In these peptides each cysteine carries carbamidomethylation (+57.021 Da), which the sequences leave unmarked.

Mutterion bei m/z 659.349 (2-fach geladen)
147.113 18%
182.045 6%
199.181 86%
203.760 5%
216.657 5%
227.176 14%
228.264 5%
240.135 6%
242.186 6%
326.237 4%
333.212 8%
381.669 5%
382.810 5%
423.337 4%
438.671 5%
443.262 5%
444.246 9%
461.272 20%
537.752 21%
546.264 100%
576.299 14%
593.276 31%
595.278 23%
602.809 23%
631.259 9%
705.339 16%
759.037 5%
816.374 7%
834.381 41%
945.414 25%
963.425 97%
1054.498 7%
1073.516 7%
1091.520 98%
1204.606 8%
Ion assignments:
- 546.264: y9++
- 1091.520: y9
- 963.425: y8
- 199.181: a2
- 834.381: y7
- 945.414: y8-H2O
- 602.809: y10++
- 537.752: y9-NH3++
- 461.272: y4
- 147.113: y1
- 705.339: y6
- 227.176: b2
- 576.299: y5
- 444.246: y4-NH3
- 1204.606: y10
- 333.212: y3
- 816.374: y7-H2O
- 1054.498: b9-H2O
- 1073.516: y9-H2O
- 242.186: internal-IK
- 443.262: y4-H2O
Top hit: IIKEEEDQSVK
How sure: 99%
PTMs: none | Share of listed intensity explained: 84% | Bonds covered: 9 of 10 | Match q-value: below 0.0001 | From protein: Haloacid dehalogenase-like hydrolase (EHI_151930, C4LSN2) | Location: 136-146 | Taxon: Entamoeba histolytica | Observed mass: 1316.683 Da | Stretches of unproven order: S9-V10

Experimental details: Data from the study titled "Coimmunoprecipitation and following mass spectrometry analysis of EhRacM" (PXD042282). Sample origin: Entamoeba histolytica HM-1:IMSS. Experimental condition: strain: HM-1:IMSS; material: trophozoites; genotype: HA-EhRacM overexpression; treatment: DSP crosslinking; medium: BIS medium; extract: anti-HA co-immunoprecipitation eluate. Digestion enzyme: trypsin. Measured on Orbitrap Fusion Lumos.